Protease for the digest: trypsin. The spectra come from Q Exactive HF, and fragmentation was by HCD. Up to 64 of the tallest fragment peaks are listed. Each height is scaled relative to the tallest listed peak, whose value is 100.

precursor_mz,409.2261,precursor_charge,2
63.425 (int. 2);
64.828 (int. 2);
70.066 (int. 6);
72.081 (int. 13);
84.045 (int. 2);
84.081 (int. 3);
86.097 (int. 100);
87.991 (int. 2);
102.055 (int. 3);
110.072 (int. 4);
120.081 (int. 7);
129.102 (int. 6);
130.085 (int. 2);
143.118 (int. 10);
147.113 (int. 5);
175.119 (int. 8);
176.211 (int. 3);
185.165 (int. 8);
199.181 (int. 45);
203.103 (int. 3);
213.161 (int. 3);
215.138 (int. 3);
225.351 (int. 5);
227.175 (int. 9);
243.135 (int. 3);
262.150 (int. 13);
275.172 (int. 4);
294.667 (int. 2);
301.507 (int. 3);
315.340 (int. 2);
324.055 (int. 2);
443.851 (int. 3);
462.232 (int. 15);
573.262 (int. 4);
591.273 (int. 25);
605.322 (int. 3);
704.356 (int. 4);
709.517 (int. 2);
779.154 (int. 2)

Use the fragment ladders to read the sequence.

A neutral mass of 816.438 Da follows from the precursor at m/z 409.2261 with charge 2+.

y ladder, starting at 19.018 for water plus a proton, read from the C-terminus:
y1 175.119: +156.101 = R
y2 262.150: +87.031 = S
y4 462.232: +200.082 = possibly A + E
y5 591.273: +129.041 = E
y6 704.356: +113.083 = L/I
Last y -> MH+ (whole peptide): 113.09 = L/I

From these steps alone: LLE<200.082>SR. Mass does not tell L from I, so L stands for either.

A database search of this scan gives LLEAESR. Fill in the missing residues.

200.082 = AE (calculated 200.080)
Calculated mass 816.434 Da; observed 816.438 Da.

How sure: 0.99
Annotated peaks: 86.10 [immonium L/I], 199.18 [a2], 591.27 [y5], 462.23 [y4], 262.15 [y2], 227.18 [b2], 175.12 [y1], 704.36 [y6], 573.26 [y5-H2O], 215.14 [internal LE-CO], 102.06 [immonium E], 243.14 [internal LE], 84.05 [immonium E-H2O]